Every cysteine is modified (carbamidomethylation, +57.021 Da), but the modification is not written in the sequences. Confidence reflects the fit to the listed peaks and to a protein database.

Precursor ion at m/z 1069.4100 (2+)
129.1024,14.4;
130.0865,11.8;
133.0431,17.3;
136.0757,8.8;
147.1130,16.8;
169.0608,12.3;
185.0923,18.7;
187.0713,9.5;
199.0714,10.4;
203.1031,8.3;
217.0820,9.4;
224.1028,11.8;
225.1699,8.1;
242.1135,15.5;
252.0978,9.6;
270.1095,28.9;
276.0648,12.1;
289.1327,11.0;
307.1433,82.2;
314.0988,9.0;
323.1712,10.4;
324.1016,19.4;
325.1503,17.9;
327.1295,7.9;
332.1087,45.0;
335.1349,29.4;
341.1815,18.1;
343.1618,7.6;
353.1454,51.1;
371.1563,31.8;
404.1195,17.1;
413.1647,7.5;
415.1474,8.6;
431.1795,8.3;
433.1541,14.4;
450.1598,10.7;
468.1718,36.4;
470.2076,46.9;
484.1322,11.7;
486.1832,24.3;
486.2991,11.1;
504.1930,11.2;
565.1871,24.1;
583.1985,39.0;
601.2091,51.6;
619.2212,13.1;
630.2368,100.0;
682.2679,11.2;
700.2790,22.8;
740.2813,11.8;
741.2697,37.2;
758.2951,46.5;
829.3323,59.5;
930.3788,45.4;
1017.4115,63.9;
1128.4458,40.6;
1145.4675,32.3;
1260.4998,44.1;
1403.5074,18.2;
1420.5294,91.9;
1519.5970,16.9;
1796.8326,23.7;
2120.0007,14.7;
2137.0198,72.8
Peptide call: EGTTDDVCDQSTAQCYCK
Posterior probability: 99%
PTMs: only the fixed ones | Error: +0.9 ppm | Explained intensity: 72% | Bond coverage: 14 of 17 | Measured neutral mass: 2136.805 Da | Order taken from the database: E1-G2, T3-D5
Marked peaks:
147.11  y1
307.14  y2
470.21  y3
630.24  y4
758.30  y5
829.33  y6
930.38  y7
1017.41  y8
1145.47  y9
1260.50  y10
1420.53  y11
1519.60  y12
187.07  b2
504.19  b5
619.22  b6
129.10  y1-H2O
130.09  y1-NH3
289.13  y2-H2O
741.27  y5-NH3
1128.45  y9-NH3
1403.51  y11-NH3
169.06  b2-H2O
270.11  b3-H2O
371.16  b4-H2O
486.18  b5-H2O
601.21  b6-H2O
700.28  b7-H2O
185.09  int(TT-H2O)
199.07  int(TD-H2O)
203.10  int(TT)
217.08  int(TD)
276.06  int(CD)
314.10  int(TDD-H2O)
324.10  int(CY)
332.11  int(TDD)
404.12  int(CDQ)
431.18  int(TDDV)
433.15  int(TTDD)
484.13  int(CYC)
133.04  immonium C(cam)
136.08  immonium Y

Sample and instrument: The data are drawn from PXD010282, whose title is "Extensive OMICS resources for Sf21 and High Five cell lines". Species listed for the study: Spodoptera frugiperda and Trichoplusia ni. The digest was prepared with trypsin. Multiply charged fragments may be listed at their singly charged m/z, since the data were charge-deconvoluted.